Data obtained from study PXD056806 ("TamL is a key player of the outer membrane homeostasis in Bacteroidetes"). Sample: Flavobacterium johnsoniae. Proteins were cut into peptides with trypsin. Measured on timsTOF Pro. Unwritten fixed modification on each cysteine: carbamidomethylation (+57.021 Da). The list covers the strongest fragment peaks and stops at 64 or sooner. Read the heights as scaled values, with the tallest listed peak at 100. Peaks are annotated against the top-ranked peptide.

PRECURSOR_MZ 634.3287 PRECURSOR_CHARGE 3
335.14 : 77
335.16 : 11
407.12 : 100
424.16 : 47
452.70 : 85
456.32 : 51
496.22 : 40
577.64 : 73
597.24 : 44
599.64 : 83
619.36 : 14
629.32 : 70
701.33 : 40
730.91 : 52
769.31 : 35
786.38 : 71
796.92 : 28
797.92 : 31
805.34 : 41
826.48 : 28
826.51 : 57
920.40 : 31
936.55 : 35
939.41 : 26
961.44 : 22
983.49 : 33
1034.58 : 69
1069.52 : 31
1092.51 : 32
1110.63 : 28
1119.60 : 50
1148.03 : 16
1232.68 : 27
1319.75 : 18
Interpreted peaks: 826.51 (y(8)); 1034.58 (y(10) +AH); 1319.75 (y(12) +WV); 796.92 (y(15)²⁺ +DGT); 424.16 (b(4)); 730.91 (y(14)-NH3²⁺); 407.12 (b(4)-NH3); 920.40 (b(9)-H2O)
Best hit: NGHDGTWVAHPDLVAIAK (confidence 90%)
Mods: none; Theoretical neutral mass: 1899.9591 Da; Precursor error: +2.7 ppm; Explained intensity: 27%; Protein match: Malate synthase (Fjoh_1738, A5FJ45); Protein positions: 369-386; Neutral mass: 1899.964 Da